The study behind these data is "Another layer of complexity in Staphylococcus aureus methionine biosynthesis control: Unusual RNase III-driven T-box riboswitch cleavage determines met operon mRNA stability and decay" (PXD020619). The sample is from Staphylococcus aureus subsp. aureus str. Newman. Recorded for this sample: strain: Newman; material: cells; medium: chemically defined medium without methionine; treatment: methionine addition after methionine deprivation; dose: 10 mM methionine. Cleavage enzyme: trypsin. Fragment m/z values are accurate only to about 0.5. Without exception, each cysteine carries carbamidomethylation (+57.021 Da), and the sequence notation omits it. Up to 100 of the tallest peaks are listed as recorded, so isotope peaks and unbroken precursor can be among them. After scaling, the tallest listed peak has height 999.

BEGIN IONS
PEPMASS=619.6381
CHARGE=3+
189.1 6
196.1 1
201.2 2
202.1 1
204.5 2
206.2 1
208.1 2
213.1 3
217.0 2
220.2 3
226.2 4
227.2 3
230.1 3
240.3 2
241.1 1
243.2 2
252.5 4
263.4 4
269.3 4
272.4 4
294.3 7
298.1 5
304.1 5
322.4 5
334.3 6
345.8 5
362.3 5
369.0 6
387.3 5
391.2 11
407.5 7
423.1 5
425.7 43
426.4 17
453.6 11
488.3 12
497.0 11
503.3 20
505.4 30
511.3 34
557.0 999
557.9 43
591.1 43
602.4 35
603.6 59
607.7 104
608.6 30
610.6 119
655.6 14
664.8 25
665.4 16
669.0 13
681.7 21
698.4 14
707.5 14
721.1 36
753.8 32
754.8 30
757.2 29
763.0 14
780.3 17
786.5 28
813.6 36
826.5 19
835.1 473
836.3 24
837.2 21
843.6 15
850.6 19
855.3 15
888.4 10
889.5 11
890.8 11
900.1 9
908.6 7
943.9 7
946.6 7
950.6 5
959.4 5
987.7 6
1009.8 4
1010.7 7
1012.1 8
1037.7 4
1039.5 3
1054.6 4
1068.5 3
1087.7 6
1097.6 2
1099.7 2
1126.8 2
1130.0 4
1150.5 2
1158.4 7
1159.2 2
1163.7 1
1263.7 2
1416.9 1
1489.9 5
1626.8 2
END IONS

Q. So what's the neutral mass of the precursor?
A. Taking the proton mass 1.00728 off the m/z and then multiplying by 3 gives 1855.892 Da.

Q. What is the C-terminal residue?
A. R, that is, arginine.

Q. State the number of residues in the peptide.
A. Residues: 16.

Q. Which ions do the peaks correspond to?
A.
  511.3 y4
  591.1 y10 2+
  721.1 y12 2+
  786.5 y13 2+
  835.1 y14 2+
  557.0 y14 3+
  664.8 b12-H2O 2+
  607.7 b11-H2O 2+ or b11-NH3 2+

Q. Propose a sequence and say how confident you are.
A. {"STPMMEAFK[Label:13C(6)15N(2)]EADNVLR[Label:13C(6)15N(4)]": "secure, 99%"}

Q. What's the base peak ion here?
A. At m/z 557.0 the ion is y14 3+, which denotes the last 14 residues (PMMEAFKEADNVLR), charge 3+.